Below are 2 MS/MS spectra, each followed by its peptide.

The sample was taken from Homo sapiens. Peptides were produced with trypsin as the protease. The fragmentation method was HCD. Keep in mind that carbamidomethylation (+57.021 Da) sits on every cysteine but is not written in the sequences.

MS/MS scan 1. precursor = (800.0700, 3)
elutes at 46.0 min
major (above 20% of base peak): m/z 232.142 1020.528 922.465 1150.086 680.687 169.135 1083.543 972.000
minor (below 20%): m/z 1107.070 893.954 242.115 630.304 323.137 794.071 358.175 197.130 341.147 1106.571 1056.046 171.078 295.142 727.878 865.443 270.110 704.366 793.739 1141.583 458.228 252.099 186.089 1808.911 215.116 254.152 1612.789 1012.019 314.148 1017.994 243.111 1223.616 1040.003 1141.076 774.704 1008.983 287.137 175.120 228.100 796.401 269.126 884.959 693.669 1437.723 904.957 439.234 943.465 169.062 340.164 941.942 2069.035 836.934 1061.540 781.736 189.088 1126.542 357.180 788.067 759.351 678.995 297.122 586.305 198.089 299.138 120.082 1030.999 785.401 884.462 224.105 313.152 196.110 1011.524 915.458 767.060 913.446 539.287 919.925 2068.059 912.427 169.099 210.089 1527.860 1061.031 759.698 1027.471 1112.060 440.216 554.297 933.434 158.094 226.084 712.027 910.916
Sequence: (+42.01)-GSTAPVGGGAFPTIVEREPWDGR
Confidence: confident
PTMs: acetylation on the N-terminus | Precursor error: +7.0 ppm | Protein: Protein disulfide-isomerase A6 (PDIA6, Q15084) | Position in protein: 393-415
Peak annotations: immonium F (120.082); y1-17 (158.094); b2-18 (169.062); internal AP (169.099); internal PV-28 (169.135); internal ST-18 (171.078); y1 (175.120); internal GGA (186.089); internal ST (189.088); internal PV (197.130); y2-17 (215.116); y2 (232.142); internal GGGA (243.111); internal PVG (254.152); b3-18 (270.110); b4-18 (341.147); internal STAP (357.180); internal PVGGGA (439.234); y7^2 (458.228); y5 (630.304); y20^3 (704.366); y12^2 (727.878); y6 (759.351); y22^3 (767.060); p-18^3 (794.071); y14^2 (836.934); y15^2 (865.443); b18^2 (884.959); y16^2 (893.954); y7 (915.458); y17^2 (922.465); y18^2 (972.000); y19-18^2 (1011.524); y19-17^2 (1012.019); y19^2 (1020.528); y8-17 (1027.471); y20^2 (1056.046); y21^2 (1106.571); y21^2+i (1107.070); y9-17 (1126.542); y22-18^2 (1141.076); y22-17^2 (1141.583); y22^2 (1150.086); y12-17 (1437.723)

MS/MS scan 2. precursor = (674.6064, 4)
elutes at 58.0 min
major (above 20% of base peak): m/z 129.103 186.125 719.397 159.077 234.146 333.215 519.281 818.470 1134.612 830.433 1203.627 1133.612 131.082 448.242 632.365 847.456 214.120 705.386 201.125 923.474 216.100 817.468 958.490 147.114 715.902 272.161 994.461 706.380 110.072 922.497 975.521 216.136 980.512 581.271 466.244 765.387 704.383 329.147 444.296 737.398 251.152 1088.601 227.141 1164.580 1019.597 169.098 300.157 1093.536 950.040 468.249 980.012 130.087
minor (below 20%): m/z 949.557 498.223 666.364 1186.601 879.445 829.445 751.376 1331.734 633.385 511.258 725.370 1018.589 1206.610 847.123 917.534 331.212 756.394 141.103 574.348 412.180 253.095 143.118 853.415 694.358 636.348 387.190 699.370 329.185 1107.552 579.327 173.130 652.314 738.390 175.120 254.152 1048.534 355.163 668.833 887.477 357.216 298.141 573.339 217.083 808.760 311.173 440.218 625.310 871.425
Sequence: TGLSQLHN(+0.98)ALNDVKDIQQSLADVSK
Confidence: fairly confident
PTMs: deamidation on N8 | Precursor error: +5.2 ppm | Protein: Exocyst complex component 3 (EXOC3, O60645) | Position in protein: 60-84
Peak annotations: immonium H (110.072); y1-18 (129.103); y1-17 (130.087); a2 (131.082); y1 (147.114); b2 (159.077); internal LS-28 (173.130); internal LS (201.125); internal SQ (216.100); y2-18 (216.136); y2 (234.146); internal LH (251.152); internal HN(+0.98) (253.095); b3-18 (254.152); b3 (272.161); internal N(+0.98)AL (300.157); internal LSQ-18 (311.173); internal LSQ (329.185); y3 (333.215); internal KDI (357.216); internal SLAD (387.190); y4 (448.242); internal SQLH (466.244); y5 (519.281); y6 (632.365); y12^2 (666.364); y19^3 (699.370); y13^2 (715.902); y7 (719.397); b7 (737.398); b14-17^2 (738.390); y22^3 (808.760); y8-18 (829.445); y15^2 (830.433); y8 (847.456); y17^2 (922.497); b9 (923.474); y9-17 (958.490); y9 (975.521); y18^2 (980.012); y18^2+i (980.512); y19^2 (1048.534); y10 (1088.601); y11-17 (1186.601); y11 (1203.627); y12 (1331.734)
Apparently also in the isolation window: NVDTVLMELGVR (2+), giving y1 (175.120); b2 (214.120); b3 (329.147); y3 (331.212); y4 (444.296); y5 (573.339); y6 (704.383); y7 (817.468)